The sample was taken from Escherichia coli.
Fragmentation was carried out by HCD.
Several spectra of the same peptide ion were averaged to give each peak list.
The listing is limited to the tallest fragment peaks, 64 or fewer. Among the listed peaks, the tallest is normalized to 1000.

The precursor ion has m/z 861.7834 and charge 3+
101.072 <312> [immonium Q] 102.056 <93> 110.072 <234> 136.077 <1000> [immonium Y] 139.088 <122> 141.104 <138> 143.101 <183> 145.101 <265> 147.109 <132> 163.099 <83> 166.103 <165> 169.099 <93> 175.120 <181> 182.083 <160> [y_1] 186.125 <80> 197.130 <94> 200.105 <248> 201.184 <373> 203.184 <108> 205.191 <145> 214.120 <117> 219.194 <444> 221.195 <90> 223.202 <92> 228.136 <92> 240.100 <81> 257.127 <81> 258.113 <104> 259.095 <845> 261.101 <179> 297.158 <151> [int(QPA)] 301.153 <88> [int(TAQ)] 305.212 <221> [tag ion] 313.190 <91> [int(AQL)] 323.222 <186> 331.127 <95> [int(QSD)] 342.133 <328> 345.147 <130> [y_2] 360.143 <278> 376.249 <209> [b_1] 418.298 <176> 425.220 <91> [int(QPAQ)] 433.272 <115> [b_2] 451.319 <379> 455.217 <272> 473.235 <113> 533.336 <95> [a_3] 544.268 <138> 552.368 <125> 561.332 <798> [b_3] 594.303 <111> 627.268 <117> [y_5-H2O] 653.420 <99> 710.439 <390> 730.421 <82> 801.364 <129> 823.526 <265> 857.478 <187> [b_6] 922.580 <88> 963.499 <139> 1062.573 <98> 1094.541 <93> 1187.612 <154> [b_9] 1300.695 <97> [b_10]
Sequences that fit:
  [iTRAQ8plex]-AGQPAQQSDLINVAQLTAQYY: 0.90
Modified residues: an iTRAQ 8-plex tag on the N-terminus
Theoretical neutral mass: 2582.3283 Da
Protein match: Phosphoglucomutase (pgm, P36938)
Residues: 7-27
Protein's organism: Escherichia coli
Order taken from the database: P4-Q6, Q7-D9, I11-Q19